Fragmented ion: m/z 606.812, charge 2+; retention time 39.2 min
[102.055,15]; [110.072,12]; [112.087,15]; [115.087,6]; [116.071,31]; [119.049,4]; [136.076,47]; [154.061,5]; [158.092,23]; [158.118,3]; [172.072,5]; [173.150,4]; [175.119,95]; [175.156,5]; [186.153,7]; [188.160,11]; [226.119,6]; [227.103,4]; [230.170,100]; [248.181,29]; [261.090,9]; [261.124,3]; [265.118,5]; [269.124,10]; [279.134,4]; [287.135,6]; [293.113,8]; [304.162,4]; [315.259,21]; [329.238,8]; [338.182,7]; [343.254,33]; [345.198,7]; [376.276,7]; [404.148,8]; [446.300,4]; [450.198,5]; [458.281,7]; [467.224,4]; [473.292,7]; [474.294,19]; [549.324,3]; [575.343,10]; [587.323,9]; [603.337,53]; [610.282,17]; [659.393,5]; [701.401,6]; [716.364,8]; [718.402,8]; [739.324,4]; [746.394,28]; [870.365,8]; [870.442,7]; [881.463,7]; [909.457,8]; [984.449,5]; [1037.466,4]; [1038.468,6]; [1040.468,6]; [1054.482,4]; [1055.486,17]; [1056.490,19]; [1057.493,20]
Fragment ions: 102.055 is E immonium, 112.087 is R-NH3 immonium, 136.076 is Y immonium, 158.092 is y1-NH3, 175.119 is y1, 230.170 is tag ion, 261.090 is internal ME, 265.118 is internal YE-CO, 287.135 is y2-NH3, 293.113 is internal YE, 304.162 is y2, 315.259 is a1, 343.254 is b1, 404.148 is internal MEE[+14.0157], 446.300 is a2, 450.198 is y3-NH3, 467.224 is y3, 474.294 is b2, 575.343 is a3, 603.337 is b3, 610.282 is y4, 718.402 is a4, 739.324 is y5, 746.394 is b4, 870.365 is y6, 881.463 is a5, 909.457 is b5
Leading candidate: [+229.1629]-LMEE[+14.0157]YER (confidence 90%)
Formula: C50[13C]4H86N11[15N]O17S
Calculated mass: 1211.6059 Da
Measured neutral mass: 1211.609 Da
Order not fixed by the main ion series: none

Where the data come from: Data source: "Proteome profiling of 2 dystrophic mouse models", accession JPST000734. The sample was obtained from Mus musculus. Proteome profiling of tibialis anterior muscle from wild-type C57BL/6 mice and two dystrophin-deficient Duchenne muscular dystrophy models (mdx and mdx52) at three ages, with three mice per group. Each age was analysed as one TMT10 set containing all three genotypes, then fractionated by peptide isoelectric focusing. The sample: strain: C57BL/6 background; material: tibialis anterior muscle; health: mixed: healthy and Duchenne muscular dystrophy models; multiplexed genotypes: wild type, mdx, mdx52 (3 mice each); fraction: IEF fraction 55. The digesting enzyme was trypsin. Fragmentation was carried out by HCD, with Q Exactive as the instrument.